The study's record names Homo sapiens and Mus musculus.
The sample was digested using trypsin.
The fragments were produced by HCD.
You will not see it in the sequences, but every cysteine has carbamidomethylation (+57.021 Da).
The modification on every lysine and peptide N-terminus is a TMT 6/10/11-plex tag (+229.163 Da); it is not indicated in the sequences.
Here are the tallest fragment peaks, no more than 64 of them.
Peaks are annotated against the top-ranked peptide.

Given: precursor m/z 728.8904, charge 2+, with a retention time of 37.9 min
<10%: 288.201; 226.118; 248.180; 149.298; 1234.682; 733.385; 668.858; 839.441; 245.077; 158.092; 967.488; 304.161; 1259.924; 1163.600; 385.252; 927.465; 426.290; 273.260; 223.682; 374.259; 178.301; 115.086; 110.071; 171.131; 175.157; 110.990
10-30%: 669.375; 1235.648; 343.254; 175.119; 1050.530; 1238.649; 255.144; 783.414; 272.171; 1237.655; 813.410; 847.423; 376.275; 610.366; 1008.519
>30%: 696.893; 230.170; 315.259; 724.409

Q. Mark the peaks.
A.
y1 +R: 175.12
y2 +P: 272.17
y3 +L: 385.25
y5 +PQ: 610.37
y6 +N: 724.41
y7 +D: 839.44
y8 +Q: 967.49
b1 +I: 343.25
b4 +M[Oxidation]QD: 733.39
b5 +N: 847.42
y1-NH3: 158.09
y2-NH3: 255.14
y9-CH4SO: 1050.53
b2-CH4SO: 426.29
b4-CH4SO: 669.38
b5-CH4SO: 783.41
a1: 315.26
precursor-CH4SO 2+: 696.89
intact tag: 230.17

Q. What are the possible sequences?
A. IM[Oxidation]QDNPQLPR (confidence 99%)